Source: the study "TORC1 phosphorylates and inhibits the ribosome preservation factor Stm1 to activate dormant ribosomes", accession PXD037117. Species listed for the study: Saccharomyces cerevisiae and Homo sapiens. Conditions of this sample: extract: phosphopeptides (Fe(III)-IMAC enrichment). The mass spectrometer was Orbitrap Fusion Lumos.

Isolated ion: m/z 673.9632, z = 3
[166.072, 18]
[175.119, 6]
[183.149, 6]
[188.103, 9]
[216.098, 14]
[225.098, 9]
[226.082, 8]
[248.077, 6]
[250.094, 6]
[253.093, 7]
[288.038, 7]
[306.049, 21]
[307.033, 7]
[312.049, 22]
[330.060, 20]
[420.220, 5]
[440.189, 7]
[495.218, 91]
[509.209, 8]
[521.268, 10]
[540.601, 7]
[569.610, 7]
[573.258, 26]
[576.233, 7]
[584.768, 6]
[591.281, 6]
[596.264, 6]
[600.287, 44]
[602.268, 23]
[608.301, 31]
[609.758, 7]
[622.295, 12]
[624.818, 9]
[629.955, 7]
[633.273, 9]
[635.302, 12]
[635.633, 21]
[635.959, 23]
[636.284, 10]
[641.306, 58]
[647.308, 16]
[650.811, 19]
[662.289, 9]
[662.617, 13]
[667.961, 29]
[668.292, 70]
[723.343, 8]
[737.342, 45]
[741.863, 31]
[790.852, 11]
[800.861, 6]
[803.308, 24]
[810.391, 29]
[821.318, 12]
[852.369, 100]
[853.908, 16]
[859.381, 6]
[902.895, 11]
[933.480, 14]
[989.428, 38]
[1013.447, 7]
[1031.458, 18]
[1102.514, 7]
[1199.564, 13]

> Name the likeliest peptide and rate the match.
{"NTSHS(+79.97)ITPIHDESTSASR": "98%"}

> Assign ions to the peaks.
y1 = 175.119; y4 = 420.220; y5 = 521.268; y6 = 608.301; y7 = 737.342; y8 = 852.369; y9 = 989.428; y9 2+ = 495.218; y10 = 1102.514; y11 = 1199.564; y11 2+ = 600.287; y12 2+ = 650.811; y14 2+ = 790.852; y15 2+ = 859.381; y15 3+ = 573.258; y16 2+ = 902.895; y16 3+ = 602.268; y17 3+ = 635.959; b2 = 216.098; b4 = 440.189; b7 = 821.318; b9 = 1031.458; y14-H3PO4 2+ = 741.863; y15-H3PO4 2+ = 810.391; y16-H3PO4 2+ = 853.908; b5-H3PO4 = 509.209; b6-H3PO4 = 622.295; b7-H3PO4 = 723.343; b7-H2O = 803.308; b9-H3PO4 = 933.480; b9-H2O = 1013.447; b11-H2O 2+ = 633.273; a2 = 188.103; precursor-H3PO4 3+ = 641.306; precursor-H2O 3+ = 667.961; precursor-NH3 3+ = 668.292; int. SH = 225.098; int. HD = 253.093; y17 3+ iso1 = 636.284